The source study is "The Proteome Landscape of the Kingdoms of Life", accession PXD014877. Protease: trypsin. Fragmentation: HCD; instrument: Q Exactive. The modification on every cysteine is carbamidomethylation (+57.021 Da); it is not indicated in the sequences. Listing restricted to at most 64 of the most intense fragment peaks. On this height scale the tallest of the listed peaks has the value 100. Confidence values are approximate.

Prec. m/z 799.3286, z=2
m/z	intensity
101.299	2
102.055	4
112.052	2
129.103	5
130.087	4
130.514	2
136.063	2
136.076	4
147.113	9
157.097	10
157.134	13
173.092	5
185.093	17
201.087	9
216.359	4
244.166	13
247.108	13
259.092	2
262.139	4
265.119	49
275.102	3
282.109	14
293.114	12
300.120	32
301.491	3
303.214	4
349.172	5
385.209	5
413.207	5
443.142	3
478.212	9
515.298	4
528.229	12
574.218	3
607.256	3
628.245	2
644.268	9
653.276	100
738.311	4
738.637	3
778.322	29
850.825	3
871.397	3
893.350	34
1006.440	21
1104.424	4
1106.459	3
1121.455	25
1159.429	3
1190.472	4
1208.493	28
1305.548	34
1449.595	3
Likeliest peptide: EYPSDLN[Deamidated]GNEESDK, probability 99%
PTMs: deamidation on N7; Calculated mass: 1596.6427 Da; Error: -0.1 ppm; Share of listed intensity explained: 81%; Bonds covered: 11 of 13; Protein: Zinc finger ZZ-type and EF-hand domain containing 1 (ZZEF1, A0A8V1AB20); Position in protein: 229-242; Observed mass: 1596.643 Da; Stretches of unproven order: E1-Y2, G8-N9
Matched peaks: y1 147.113, y2 262.139, y3 349.172, y4 478.212, y5 607.256, y7 778.322, y8 893.350, y9 1006.440, y10 1121.455, y11 1208.493, y12 1305.548, y12++ 653.276, b2 293.114, y1-H2O 129.103, y1-NH3 130.087, y11-H2O 1190.472, y12-H2O++ 644.268, b2-H2O 275.102, b5-H2O 574.218, a1 102.055, a2 265.119, internal PS-CO 157.097, internal PS 185.093, internal EE 259.092, internal PSD-H2O 282.109, internal PSD 300.120, internal PSDL 413.207, internal PSDLN[Deamidated] 528.229, Imm-Y 136.076